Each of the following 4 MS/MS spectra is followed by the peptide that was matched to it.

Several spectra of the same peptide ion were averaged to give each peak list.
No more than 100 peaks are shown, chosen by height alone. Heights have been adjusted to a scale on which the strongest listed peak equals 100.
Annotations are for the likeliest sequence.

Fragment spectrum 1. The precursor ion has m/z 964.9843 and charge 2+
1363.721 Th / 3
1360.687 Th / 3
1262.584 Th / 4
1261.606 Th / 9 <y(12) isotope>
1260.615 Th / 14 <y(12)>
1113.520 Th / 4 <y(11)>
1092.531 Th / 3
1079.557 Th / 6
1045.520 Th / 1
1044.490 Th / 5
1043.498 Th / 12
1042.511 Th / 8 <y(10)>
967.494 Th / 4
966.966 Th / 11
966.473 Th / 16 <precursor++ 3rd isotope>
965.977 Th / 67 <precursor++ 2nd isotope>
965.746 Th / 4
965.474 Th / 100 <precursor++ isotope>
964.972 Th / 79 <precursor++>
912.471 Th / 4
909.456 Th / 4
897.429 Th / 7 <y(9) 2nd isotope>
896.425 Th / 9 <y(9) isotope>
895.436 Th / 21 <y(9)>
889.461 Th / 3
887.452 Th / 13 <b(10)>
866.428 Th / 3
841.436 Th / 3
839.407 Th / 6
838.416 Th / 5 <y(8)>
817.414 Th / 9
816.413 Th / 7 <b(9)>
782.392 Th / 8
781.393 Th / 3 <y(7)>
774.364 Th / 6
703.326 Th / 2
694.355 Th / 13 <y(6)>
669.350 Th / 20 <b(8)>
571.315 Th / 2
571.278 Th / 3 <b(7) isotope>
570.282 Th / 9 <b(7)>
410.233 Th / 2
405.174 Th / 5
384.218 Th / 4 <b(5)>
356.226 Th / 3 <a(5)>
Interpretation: GAAALADVFAFGGSPDAVHR
Match confidence: very likely
Elemental formula: C86H129N25O26
Bonds covered: 9 of 19
Order not shown by the fragments: G1-L5, A6-D7, P15-R20

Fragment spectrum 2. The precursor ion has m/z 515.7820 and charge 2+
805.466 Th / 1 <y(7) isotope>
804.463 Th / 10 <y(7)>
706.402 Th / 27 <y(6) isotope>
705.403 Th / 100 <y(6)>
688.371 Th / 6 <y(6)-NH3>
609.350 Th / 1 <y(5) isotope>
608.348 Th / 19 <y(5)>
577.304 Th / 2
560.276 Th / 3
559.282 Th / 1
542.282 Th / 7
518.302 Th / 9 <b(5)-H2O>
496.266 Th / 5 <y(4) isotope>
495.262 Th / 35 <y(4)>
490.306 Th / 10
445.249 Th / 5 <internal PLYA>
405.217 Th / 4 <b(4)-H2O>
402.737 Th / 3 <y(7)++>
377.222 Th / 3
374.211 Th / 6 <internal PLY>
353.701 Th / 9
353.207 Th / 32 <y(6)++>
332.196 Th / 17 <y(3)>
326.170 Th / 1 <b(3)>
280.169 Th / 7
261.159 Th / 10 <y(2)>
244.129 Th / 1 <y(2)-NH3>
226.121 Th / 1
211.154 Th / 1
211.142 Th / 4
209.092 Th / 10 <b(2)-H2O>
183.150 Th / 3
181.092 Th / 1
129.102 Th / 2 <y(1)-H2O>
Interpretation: EPVPLYANK
Match confidence: near certain
Elemental formula: C48H75N11O14
Bonds covered: 6 of 8
Order not shown by the fragments: E1-P2, N8-K9

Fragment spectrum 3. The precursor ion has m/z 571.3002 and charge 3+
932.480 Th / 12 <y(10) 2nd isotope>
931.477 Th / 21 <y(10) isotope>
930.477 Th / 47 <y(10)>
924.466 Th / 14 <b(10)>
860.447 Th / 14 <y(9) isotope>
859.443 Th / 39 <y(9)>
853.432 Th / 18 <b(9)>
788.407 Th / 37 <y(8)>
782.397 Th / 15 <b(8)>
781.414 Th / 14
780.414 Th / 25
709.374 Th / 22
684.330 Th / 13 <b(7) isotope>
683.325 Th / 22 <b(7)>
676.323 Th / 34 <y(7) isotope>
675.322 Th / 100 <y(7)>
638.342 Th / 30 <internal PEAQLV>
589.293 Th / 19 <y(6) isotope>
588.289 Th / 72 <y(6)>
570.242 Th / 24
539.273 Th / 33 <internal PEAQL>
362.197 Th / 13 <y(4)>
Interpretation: GSPEAQLVAAISPEGASK
Match confidence: very likely
Elemental formula: C73H122N20O27
Bonds covered: 7 of 17
Order not shown by the fragments: G1-L7, P13-E14, G15-K18

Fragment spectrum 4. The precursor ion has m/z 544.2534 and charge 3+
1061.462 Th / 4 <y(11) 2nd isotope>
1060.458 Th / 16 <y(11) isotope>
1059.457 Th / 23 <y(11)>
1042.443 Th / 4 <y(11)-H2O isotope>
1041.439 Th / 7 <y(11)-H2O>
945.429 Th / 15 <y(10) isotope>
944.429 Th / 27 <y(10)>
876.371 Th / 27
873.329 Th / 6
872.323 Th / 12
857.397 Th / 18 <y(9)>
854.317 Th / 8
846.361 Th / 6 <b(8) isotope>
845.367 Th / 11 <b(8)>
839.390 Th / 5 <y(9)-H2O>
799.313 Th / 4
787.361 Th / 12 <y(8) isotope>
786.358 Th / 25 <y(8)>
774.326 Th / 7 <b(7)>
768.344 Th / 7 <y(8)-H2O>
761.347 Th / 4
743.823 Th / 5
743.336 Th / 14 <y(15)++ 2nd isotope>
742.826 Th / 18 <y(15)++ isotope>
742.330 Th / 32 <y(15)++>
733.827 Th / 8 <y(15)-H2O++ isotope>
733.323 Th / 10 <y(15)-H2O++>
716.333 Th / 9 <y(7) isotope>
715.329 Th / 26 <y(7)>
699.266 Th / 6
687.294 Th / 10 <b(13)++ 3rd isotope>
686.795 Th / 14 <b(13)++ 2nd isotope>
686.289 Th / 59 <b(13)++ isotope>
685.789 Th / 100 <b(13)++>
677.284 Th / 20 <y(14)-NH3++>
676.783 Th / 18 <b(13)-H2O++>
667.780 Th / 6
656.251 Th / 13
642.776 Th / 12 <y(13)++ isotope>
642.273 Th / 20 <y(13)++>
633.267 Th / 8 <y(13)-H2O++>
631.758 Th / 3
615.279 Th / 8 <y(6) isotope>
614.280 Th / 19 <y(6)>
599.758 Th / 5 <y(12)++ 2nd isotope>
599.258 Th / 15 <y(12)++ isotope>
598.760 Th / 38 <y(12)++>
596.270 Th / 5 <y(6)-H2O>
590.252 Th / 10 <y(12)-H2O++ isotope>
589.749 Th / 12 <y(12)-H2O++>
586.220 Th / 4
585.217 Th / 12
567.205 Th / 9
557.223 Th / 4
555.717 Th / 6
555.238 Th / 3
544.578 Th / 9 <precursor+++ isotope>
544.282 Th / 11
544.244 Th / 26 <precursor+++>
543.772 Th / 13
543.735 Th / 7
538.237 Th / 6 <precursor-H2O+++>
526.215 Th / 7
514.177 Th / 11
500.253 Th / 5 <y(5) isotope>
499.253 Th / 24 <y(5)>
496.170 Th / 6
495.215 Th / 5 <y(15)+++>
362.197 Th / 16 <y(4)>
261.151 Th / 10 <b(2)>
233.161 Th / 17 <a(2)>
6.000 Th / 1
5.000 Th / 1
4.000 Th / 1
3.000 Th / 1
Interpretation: FISSHDSAATDHTGGK
Match confidence: near certain
Elemental formula: C68H103N21O26
Bonds covered: 13 of 15
Order not shown by the fragments: G14-K16

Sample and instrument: The sample is from Zea mays. The peptide ions were fragmented by CID.